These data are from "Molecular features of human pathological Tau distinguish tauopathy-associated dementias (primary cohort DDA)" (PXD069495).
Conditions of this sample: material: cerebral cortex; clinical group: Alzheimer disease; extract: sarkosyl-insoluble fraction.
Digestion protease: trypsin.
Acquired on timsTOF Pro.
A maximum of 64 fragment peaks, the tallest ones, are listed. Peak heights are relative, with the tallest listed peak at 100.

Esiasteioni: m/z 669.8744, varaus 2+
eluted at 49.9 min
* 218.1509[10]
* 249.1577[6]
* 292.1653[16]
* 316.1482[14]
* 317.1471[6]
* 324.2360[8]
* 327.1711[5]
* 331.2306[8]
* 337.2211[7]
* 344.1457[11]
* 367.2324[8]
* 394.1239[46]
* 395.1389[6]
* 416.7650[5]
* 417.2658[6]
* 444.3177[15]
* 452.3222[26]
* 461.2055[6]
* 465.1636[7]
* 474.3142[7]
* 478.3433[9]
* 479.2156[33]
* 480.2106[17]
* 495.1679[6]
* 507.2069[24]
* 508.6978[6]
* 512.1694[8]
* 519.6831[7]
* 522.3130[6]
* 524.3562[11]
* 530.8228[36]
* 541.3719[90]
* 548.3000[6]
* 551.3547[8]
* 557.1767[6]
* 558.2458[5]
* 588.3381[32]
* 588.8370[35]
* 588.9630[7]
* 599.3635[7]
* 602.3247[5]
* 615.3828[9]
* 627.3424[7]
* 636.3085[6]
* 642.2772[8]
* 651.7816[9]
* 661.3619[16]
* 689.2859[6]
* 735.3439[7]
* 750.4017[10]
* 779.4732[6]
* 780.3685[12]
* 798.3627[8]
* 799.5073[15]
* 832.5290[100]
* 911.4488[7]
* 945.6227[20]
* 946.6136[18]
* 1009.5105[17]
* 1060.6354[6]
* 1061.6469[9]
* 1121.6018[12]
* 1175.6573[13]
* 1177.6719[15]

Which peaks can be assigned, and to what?
- y2, 218.1509
- y3, 331.2306
- y4, 444.3177
- y5, 541.3719
- y7, 832.5290
- y7^2, 416.7650
- y8, 945.6227
- y9, 1060.6354
- y9^2, 530.8228
- y10, 1175.6573
- y10^2, 588.3381
- b3, 394.1239
- b4, 507.2069
- b6, 798.3627
- b9, 1121.6018
- y9-NH3^2, 522.3130
- b6-H2O, 780.3685
- a4, 479.2156
- p-NH3^2, 661.3619
- YK internal, 292.1653
- N[+0.9840]DI internal, 344.1457
- KPLL internal, 452.3222
- y10^2 13C, 588.8370

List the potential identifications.
- YN[+0.9840]DIYKPLLAK - high, 99%